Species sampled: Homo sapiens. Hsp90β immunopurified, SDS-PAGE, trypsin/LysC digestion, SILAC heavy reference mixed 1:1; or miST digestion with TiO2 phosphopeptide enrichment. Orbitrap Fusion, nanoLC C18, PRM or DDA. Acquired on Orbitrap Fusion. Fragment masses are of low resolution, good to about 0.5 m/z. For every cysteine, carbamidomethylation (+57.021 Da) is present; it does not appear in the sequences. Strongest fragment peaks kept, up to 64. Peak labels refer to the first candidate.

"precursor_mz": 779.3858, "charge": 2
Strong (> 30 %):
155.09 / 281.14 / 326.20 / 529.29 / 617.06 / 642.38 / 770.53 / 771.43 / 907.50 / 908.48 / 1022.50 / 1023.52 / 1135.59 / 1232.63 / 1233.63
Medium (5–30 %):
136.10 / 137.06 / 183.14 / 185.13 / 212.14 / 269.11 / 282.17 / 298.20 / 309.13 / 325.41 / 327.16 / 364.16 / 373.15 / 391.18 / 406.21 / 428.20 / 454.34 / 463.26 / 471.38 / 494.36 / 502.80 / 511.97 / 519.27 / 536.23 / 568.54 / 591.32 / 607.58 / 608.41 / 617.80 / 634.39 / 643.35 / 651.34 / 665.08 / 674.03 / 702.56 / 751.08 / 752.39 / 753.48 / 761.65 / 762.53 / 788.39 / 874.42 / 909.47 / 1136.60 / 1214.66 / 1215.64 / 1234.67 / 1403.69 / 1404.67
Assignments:
ion	m/z
y1 +R(+10.01)	185.13
y3 +NE	428.20
y4 +T	529.29
y5 +I	642.38
y7 +HQ	907.50
y7++	454.34
y8 +D	1022.50
y8++	511.97
y9 +L	1135.59
y9++	568.54
y10 +P	1232.63
y10++	617.06
y11++ +N	674.03
y12 +G	1403.69
y12++	702.56
y13++ +P	751.08
b2 +GP	155.09
b3 +G	212.14
b4 +N	326.20
b6 +PL	536.23
b7 +D	651.34
b8 +H	788.39
y6-H2O	752.39
y6-NH3	753.48
y10-H2O	1214.66
y10-NH3	1215.64
b4-NH3	309.13
b5-NH3	406.21
b6-NH3	519.27
b7-NH3	634.39
a4	298.20
p-H2O++	770.53
y5 isotope	643.35
y7 isotope	908.48
y8 isotope	1023.52
y9 isotope	1136.60
y10 isotope	1233.63
y12 isotope	1404.67
Leading candidate: GPGNPLDHQITNER(+10.01) (confident, 99%)
Modified residues: a heavy SILAC label on R14
Calculated mass: 1556.7571 Da
Precursor error: -0.0 ppm
Matched intensity: 72%